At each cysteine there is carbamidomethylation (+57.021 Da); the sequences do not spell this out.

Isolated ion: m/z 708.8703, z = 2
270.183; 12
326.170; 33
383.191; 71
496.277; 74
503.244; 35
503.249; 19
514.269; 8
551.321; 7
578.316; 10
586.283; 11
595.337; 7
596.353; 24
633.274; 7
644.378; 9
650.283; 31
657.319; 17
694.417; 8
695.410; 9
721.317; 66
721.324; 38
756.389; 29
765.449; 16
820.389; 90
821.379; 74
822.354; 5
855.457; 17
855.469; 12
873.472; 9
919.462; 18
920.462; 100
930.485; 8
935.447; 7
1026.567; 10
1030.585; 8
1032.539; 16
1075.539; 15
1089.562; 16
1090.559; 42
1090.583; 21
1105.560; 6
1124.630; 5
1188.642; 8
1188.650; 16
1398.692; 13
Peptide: DVIGLVVAM[Oxidation]PDGSK
Reliability: probable
Alternative assignments: -
Theoretical neutral mass: 1415.7330 Da
Share of listed intensity explained: 34%
Protein: Tail fiber protein (A0AB39AIG4)
Position in protein: 96-109
Neutral mass: 1415.726 Da
Ion assignments: internal VIG at 270.183, y5 at 503.244, y6-CH4SO at 586.283, y6 at 650.283, y7-CH4SO at 657.319, y7 at 721.317, y8-CH4SO at 756.389, y8 at 820.389, y9-CH4SO at 855.457, y9 at 919.462, y10 at 1032.539, y11 at 1089.562

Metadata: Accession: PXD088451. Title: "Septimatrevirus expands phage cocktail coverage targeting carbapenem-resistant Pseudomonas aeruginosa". Proteolysis: trypsin. These spectra were measured on timsTOF HT.